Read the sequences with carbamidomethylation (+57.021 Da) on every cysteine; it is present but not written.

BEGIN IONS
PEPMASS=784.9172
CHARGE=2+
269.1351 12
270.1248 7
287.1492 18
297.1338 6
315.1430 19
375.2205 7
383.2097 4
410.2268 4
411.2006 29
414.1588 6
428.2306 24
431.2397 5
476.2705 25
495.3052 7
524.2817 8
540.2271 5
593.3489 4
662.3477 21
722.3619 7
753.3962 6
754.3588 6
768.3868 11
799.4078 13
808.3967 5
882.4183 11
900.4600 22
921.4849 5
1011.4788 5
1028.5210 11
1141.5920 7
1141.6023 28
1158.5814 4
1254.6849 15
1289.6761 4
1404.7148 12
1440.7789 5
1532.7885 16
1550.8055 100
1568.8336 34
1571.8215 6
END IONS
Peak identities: y(3) +LDK 375.2205, y(4) +T 476.2705, y(5) +W 662.3477, y(6) +H 799.4078, y(7) +T 900.4600, y(8) +Q 1028.5210, y(9) +L 1141.6023, y(10) +L 1254.6849, y(11) +W 1440.7789, b(2) +QW 315.1430, b(3) +L 428.2306, y(8)-NH3 1011.4788, b(2)-H2O 297.1338, b(3)-H2O 410.2268, b(3)-NH3 411.2006, b(4)-NH3 524.2817, b(6)-NH3 753.3962, b(10)-H2O 1289.6761, b(11)-H2O 1404.7148, a(2) 287.1492
Likeliest peptide: QWLLQTHWTLDK, 99%
Modified residues: none
Backbone bonds with an ion: 9 of 11
Protein: Fermitin family homolog 3 (FERMT3, Q86UX7)
Precursor neutral mass: 1567.820 Da

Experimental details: This sample is of Homo sapiens origin. Digestion: trypsin. The instrument was timsTOF Pro. Processing: isotope clusters collapsed and converted to charge 1; other peaks left as measured.